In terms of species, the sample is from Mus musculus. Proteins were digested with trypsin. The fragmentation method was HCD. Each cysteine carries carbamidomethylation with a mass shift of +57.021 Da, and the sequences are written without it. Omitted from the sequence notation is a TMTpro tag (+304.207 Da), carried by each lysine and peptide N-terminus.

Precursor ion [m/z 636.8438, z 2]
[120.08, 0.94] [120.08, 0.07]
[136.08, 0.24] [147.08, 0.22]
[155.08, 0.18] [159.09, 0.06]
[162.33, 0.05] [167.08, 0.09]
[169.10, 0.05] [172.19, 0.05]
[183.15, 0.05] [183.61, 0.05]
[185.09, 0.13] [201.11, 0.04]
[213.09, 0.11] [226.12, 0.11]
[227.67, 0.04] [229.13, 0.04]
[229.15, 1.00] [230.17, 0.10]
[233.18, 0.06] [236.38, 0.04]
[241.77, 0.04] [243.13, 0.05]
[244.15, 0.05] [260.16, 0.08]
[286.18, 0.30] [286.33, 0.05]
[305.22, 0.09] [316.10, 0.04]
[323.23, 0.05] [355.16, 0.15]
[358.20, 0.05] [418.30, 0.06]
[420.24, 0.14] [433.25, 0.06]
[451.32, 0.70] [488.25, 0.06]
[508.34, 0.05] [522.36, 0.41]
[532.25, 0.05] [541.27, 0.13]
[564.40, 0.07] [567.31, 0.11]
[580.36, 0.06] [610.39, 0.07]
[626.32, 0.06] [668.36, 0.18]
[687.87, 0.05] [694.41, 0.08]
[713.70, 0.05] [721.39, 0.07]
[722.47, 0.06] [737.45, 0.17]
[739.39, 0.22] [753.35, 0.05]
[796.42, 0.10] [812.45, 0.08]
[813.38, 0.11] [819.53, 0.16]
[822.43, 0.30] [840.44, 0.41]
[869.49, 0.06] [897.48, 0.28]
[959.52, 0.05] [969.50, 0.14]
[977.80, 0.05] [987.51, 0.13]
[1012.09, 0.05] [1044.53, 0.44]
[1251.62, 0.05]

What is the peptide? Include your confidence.
DFTATFGPL
Posterior probability: 0.99

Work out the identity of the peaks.
F immonium = 120.08; int GP = 155.08; y2 = 229.15; y3 = 286.18; tag ion = 305.22; b1 = 420.24; y4 = 433.25; b2 = 567.31; b3 = 668.36; b4-H2O = 721.39; b4 = 739.39; a5 = 812.45; b5-H2O = 822.43; b5 = 840.44; a6 = 959.52; b6-H2O = 969.50; b6 = 987.51; b7 = 1044.53

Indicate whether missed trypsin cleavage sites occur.
None were missed.

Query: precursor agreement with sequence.
theoretical_mz=636.8434; error=+0.6 ppm.